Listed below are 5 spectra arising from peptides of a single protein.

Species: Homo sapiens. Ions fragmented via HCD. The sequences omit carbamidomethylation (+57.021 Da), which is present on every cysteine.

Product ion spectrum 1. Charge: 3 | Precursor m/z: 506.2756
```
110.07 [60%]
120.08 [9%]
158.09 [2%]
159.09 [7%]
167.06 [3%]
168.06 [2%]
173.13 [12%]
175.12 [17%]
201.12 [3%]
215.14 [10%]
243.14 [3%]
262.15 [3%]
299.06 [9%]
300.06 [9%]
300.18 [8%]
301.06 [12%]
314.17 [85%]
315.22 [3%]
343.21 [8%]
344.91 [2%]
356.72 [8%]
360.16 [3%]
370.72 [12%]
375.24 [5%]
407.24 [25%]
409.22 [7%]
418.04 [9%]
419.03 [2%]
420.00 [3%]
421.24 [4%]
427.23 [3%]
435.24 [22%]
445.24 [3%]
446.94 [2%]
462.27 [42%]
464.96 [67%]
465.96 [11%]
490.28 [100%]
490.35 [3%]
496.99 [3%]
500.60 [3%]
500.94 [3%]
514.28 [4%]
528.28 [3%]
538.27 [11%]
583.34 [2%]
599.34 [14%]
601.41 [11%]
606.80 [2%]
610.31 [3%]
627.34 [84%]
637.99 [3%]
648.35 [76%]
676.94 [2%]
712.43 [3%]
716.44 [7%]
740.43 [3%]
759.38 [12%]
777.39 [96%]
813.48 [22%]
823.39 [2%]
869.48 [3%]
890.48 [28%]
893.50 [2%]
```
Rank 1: RSVFHIEWSSIR - 99%
Peak assignments:
  175.12 y1
  375.24 y3
  462.27 y4
  648.35 y5
  777.39 y6
  890.48 y7
  514.28 y8++
  343.21 b3
  490.28 b4
  627.34 b5
  314.17 b5++
  740.43 b6
  370.72 b6++
  435.24 b7++
  528.28 b8++
  158.09 y1-NH3
  445.24 y4-NH3
  759.38 y6-H2O
  610.31 b5-NH3
  315.22 a3
  599.34 a5
  712.43 a6
  500.60 p-NH3+++
  173.13 internal-SI-CO
  201.12 internal-SI
  215.14 internal-IE-CO
  243.14 internal-IE
  110.07 H immonium
  120.08 F immonium
  159.09 W immonium
  500.94 p-NH3+++ iso1

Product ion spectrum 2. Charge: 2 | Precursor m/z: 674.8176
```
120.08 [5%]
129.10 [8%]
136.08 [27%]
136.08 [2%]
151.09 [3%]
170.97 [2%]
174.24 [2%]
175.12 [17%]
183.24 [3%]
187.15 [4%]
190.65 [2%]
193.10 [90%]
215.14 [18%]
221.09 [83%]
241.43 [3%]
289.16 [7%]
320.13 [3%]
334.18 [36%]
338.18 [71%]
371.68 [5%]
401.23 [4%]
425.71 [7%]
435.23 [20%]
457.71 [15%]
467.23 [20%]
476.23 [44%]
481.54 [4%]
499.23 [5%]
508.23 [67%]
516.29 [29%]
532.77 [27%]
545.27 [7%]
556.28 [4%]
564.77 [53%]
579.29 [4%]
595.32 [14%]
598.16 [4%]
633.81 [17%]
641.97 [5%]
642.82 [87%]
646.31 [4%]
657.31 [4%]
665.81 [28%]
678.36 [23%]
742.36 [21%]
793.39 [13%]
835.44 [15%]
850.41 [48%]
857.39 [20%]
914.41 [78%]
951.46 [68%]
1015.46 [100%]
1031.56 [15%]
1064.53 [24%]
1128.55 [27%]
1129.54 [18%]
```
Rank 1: GYLTGDM(+15.99)KEYR - 99%
Peak assignments:
  175.12 y1
  338.18 y2
  467.23 y3
  595.32 y4
  742.36 y5
  371.68 y5++
  857.39 y6
  914.41 y7
  457.71 y7++
  1015.46 y8
  508.23 y8++
  564.77 y9++
  646.31 y10++
  221.09 b2
  334.18 b3
  435.23 b4
  678.36 y5-CH4SO
  793.39 y6-CH4SO
  850.41 y7-CH4SO
  425.71 y7-CH4SO++
  951.46 y8-CH4SO
  476.23 y8-CH4SO++
  499.23 y8-H2O++
  532.77 y9-CH4SO++
  193.10 a2
  642.82 p-CH4SO++
  665.81 p-H2O++
  187.15 internal-LT-CO
  215.14 internal-LT
  136.08 Y immonium

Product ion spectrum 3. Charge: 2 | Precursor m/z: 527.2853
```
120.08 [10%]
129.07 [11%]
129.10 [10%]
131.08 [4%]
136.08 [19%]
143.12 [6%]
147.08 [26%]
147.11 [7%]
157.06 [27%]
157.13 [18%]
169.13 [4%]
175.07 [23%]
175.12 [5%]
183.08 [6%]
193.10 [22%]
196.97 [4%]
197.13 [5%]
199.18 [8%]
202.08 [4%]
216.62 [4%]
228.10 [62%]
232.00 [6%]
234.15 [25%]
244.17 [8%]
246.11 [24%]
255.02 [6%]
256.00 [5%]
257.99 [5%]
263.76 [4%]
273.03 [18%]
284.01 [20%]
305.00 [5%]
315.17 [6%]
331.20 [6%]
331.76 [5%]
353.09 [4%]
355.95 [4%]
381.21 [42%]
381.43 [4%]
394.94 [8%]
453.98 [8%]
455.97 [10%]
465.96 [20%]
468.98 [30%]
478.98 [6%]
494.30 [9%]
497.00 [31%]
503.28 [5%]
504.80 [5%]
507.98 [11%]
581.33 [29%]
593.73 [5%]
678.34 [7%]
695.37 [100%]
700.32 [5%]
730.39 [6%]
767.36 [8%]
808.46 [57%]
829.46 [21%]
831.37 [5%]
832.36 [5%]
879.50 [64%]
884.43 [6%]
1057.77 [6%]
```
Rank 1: SSALNSIFSK - 99%
Peak assignments:
  147.11 y1
  234.15 y2
  381.21 y3
  494.30 y4
  581.33 y5
  695.37 y6
  808.46 y7
  879.50 y8
  175.07 b2
  246.11 b3
  129.10 y1-H2O
  678.34 y6-NH3
  157.06 b2-H2O
  228.10 b3-H2O
  147.08 a2
  202.08 internal-NS
  315.17 internal-LNS
  120.08 F immonium

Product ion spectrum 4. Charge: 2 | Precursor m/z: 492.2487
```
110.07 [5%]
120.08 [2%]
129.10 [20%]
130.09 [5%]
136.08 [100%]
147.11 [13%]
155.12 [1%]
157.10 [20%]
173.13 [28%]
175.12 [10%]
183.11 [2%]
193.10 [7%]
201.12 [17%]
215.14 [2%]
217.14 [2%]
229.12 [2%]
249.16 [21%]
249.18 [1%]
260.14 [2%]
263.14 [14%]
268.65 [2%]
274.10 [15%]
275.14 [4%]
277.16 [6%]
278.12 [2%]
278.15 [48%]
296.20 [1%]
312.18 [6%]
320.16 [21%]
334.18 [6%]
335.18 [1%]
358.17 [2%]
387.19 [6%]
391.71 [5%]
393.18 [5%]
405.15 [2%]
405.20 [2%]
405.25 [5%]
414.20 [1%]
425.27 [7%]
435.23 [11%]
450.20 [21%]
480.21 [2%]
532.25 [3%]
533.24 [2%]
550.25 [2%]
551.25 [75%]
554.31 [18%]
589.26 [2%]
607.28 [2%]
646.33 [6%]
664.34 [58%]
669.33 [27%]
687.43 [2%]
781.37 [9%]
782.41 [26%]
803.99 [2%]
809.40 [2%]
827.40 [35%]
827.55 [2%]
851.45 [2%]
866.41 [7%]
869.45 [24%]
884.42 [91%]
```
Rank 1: VGYLTGDMK - 99%
Peak assignments:
  147.11 y1
  278.15 y2
  393.18 y3
  450.20 y4
  551.25 y5
  664.34 y6
  827.40 y7
  414.20 y7++
  884.42 y8
  157.10 b2
  320.16 b3
  130.09 y1-NH3
  260.14 y2-H2O
  646.33 y6-H2O
  809.40 y7-H2O
  405.20 y7-H2O++
  866.41 y8-H2O
  129.10 a2
  215.14 internal-LT
  249.16 internal-YL-CO
  274.10 internal-TGD
  277.16 internal-YL
  334.18 internal-GYL
  387.19 internal-LTGD
  405.15 internal-TGDM
  435.23 internal-GYLT
  136.08 Y immonium

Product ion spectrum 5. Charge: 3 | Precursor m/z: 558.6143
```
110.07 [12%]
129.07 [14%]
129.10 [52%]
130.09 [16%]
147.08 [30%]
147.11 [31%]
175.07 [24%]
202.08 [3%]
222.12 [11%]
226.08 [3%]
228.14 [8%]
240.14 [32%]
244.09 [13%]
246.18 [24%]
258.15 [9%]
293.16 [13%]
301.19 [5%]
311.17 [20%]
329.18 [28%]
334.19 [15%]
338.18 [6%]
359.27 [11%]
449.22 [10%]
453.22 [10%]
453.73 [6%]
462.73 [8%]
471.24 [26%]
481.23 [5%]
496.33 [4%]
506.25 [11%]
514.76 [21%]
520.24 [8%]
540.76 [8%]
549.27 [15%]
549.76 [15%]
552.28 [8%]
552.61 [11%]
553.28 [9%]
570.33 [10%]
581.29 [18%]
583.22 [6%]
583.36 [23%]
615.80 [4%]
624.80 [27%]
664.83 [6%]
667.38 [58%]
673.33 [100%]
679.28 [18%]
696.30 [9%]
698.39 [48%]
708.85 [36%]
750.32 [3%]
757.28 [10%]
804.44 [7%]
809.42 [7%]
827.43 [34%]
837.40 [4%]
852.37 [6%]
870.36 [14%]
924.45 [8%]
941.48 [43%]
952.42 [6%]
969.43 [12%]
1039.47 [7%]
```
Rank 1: EKAPSGGGGEHPPTAGPK - 99%
Peak assignments:
  147.11 y1
  301.19 y3
  570.33 y6
  667.38 y7
  334.19 y7++
  804.44 y8
  581.29 y13++
  624.80 y14++
  673.33 y15++
  449.22 y15+++
  708.85 y16++
  258.15 b2
  329.18 b3
  129.10 y1-H2O
  130.09 y1-NH3
  228.14 y5-H2O++
  615.80 y14-H2O++
  240.14 b2-H2O
  311.17 b3-H2O
  552.28 b6-H2O
  552.61 p-H2O+++
  129.07 internal-AG
  202.08 internal-SGG
  226.08 internal-GGE-H2O
  244.09 internal-GGE
  110.07 H immonium
Another precursor seems to contribute: SSNEDSHIVK/2 at m/z 558.27, with b2 175.07, y2 246.18, y3 359.27, y4 496.33, y5 583.36, y6 698.39, b7 757.28, y7 827.43, b8 870.36, y8 941.48, b9 969.43

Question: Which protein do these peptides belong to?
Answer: Urea transporter 2 (SLC14A2, Q15849).

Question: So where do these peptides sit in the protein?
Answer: VGYLTGDMK (95-103), GYLTGDMKEYR (96-106), SSALNSIFSK (221-230), EKAPSGGGGEHPPTAGPK (446-463), RSVFHIEWSSIR (476-487).

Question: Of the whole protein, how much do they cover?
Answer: The peptides cover 52 of the 920 residues, i.e. 6%.